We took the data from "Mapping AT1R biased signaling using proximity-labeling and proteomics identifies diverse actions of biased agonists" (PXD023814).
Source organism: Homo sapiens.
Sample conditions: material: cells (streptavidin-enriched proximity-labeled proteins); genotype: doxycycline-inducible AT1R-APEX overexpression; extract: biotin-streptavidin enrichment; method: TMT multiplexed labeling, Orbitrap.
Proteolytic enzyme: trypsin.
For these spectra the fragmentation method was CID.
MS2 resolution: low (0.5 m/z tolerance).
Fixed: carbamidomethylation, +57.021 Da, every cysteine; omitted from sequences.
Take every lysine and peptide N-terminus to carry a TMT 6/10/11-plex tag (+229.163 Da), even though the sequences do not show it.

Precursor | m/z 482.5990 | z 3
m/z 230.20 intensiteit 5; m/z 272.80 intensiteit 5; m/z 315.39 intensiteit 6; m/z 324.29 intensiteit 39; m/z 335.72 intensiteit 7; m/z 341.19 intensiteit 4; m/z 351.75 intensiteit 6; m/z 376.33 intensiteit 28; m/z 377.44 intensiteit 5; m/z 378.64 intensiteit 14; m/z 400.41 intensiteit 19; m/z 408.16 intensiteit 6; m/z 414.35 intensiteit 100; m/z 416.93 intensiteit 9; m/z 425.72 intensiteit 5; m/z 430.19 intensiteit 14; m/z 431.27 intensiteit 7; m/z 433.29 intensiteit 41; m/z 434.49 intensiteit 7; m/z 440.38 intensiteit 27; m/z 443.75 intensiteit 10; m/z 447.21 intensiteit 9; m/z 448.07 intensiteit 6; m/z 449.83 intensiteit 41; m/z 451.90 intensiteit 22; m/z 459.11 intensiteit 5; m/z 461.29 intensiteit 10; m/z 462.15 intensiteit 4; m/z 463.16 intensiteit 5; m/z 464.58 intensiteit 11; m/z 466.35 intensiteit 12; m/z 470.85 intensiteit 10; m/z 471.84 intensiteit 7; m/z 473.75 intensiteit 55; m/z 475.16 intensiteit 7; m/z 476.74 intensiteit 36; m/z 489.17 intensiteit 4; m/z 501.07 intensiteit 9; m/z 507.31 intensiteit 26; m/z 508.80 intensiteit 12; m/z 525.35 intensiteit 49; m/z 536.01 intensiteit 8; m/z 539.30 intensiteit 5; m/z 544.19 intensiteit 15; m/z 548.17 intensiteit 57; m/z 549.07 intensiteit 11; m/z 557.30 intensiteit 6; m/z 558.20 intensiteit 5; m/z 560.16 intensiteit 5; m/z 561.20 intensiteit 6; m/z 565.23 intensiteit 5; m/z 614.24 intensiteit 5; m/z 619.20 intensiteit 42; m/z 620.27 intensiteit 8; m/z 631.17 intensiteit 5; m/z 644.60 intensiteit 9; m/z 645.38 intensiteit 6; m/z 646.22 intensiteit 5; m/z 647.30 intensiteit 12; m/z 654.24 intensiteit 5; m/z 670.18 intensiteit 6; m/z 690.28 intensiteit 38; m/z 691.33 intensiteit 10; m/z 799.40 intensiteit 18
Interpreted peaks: 376.33 y1 +K | 433.29 y2 +G | 548.17 y3 +D | 619.20 y4 +A | 378.64 y5++ +H | 508.80 y7++ +ME | 430.19 b2 +LS | 561.20 b3 +M | 690.28 b4 +E | 414.35 b5++ +H | 449.83 b6++ +A | 507.31 b7++ +D | 536.01 b8++ +G | 476.74 p-H2O+++ | 377.44 y1 M+1 | 549.07 y3 M+1 | 620.27 y4 M+1 | 691.33 b4 M+1
Shortlist:
  LSMEHADGK: confident, 99%
PTMs: only the fixed ones
Chemical formula: C56[13C]8H106N14[15N]2O19S
Monoisotopic mass: 1444.7750 Da
Matched intensity: 50%
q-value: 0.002
Precursor neutral mass: 1444.775 Da
Residues the ladder does not order: L1-S2